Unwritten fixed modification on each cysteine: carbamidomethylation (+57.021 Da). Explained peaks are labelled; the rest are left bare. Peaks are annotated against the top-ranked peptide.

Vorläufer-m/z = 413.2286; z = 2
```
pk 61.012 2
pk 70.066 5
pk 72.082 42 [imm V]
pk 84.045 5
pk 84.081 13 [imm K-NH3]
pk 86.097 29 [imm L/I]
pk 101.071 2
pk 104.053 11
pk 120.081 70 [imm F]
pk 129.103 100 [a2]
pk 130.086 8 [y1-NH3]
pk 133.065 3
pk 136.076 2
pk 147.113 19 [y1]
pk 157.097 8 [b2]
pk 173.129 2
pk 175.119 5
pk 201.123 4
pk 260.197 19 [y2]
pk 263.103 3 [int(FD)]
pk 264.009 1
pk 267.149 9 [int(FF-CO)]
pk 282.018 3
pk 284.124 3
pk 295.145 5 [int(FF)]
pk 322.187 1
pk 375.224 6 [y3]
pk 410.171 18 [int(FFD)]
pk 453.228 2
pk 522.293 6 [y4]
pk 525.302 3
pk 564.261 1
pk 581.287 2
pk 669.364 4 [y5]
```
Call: GVFFDIK (near certain)
Monoisotopic mass: 824.4432 Da
Precursor mass error: -0.7 ppm
Matched intensity: 86%
Backbone bonds with an ion: 5 of 6
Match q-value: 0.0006
Precursor neutral mass: 824.443 Da
Residues the ladder does not order: G1-V2

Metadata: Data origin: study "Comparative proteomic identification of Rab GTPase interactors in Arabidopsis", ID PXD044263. Sample species: Arabidopsis thaliana. Sample details: strain: Col-0; material: roots; treatment: naphthyl acetic acid; dose: 5 µM; time: 3 days after treatment (17 days growth); medium: 0.3x Murashige and Skoog, 1% sucrose, liquid; extract: anti-GFP co-immunoprecipitation of crosslinked microsomes. For digestion, trypsin was used. Which instrument? Q Exactive.